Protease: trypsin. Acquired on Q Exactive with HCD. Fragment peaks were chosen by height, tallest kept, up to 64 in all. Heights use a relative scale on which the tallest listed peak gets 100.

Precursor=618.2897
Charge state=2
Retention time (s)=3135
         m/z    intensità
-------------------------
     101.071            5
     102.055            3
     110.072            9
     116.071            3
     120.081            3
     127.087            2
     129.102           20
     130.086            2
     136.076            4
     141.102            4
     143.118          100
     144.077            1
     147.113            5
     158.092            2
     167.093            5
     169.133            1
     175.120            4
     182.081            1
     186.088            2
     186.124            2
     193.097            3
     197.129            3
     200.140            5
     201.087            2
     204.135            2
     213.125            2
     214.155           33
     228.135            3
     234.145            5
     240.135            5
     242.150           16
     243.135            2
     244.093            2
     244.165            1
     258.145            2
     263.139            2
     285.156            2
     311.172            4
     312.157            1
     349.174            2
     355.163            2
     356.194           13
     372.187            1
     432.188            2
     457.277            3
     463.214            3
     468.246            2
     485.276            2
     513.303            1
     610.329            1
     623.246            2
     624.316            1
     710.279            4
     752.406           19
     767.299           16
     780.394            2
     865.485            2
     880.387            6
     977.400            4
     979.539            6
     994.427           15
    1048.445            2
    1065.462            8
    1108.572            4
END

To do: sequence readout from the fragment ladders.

For precursor m/z 618.2897 and charge 2+: neutral mass 1234.565 Da.

The y ions, taken from the C-terminus, build up from water plus a proton (19.018):
y1 147.113: +128.095 = K
y2 234.145: +87.032 = S
y3 349.174: +115.029 = D
y4 463.214: +114.040 = N
y5 623.246: +160.032 = C(+57.02)
y6 710.279: +87.033 = S
y7 767.299: +57.020 = G
y8 880.387: +113.088 = L/I
y9 994.427: +114.040 = N
y10 1065.462: +71.035 = A
Spacing between the final y ion and MH+: 170.11 = L/I with the terminal +57.02

b fragments, read from the N-terminus, starting with one proton (1.007):
b2 242.150: +241.143 = a gap that could be L/I + Q
b3 356.194: +114.044 = N

The spectrum is assigned to (cam)-IANLGSC(cam)NDSK, calculated mass 1234.561 Da. The mass differences alone cannot distinguish L from I.

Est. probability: 0.85
What each peak is: y1-H2O 129.10 | y1-NH3 130.09 | a1 143.12 | y1 147.11 | int. AN-CO 158.09 | int. AN 186.09 | int. NL-CO 200.14 | a2 214.16 | int. NL 228.14 | y2 234.15 | int. LGS-H2O 240.14 | b2 242.15 | int. LGS 258.15 | int. NLG 285.16 | y3 349.17 | b3 356.19 | int. NLGS 372.19 | y4 463.21 | y5 623.25 | y6 710.28 | y7 767.30 | y8 880.39 | y9-NH3 977.40 | y9 994.43 | y10-NH3 1048.45 | y10 1065.46